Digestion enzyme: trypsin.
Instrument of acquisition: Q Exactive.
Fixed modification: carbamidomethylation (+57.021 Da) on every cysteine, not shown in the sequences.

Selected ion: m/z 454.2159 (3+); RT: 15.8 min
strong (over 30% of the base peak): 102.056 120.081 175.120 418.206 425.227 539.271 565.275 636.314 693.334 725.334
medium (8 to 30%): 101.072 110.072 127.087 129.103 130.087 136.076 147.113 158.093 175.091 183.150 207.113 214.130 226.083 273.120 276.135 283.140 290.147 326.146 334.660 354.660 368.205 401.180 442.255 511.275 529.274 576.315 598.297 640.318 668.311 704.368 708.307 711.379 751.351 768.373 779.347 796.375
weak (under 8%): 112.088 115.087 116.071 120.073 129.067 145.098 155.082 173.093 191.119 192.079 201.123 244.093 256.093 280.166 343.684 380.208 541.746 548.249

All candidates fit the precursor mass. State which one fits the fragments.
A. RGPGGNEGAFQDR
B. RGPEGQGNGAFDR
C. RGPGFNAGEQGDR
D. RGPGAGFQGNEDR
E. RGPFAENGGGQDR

RGPGGNEGAFQDR, candidate A.

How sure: 0.99
Fragment annotation: 175.12 [y1]; 290.15 [y2]; 418.21 [y3]; 565.28 [y4]; 283.14 [y4++]; 636.31 [y5]; 693.33 [y6]; 214.13 [b2]; 368.21 [b4]; 425.23 [b5]; 539.27 [b6]; 668.31 [b7]; 334.66 [b7++]; 725.33 [b8]; 796.38 [b9]; 158.09 [y1-NH3]; 273.12 [y2-NH3]; 401.18 [y3-NH3]; 548.25 [y4-NH3]; 326.15 [b7-NH3++]; 708.31 [b8-NH3]; 354.66 [b8-NH3++]; 779.35 [b9-NH3]; 511.28 [a6]; 640.32 [a7]; 768.37 [a9]; 127.09 [int. GP-CO]; 129.07 [int. GA]; 155.08 [int. GP]; 226.08 [int. NE-H2O]; 244.09 [int. NE]; 276.14 [int. FQ]; 101.07 [imm. Q]; 102.06 [imm. E]; 112.09 [imm. R-NH3]; 120.08 [imm. F]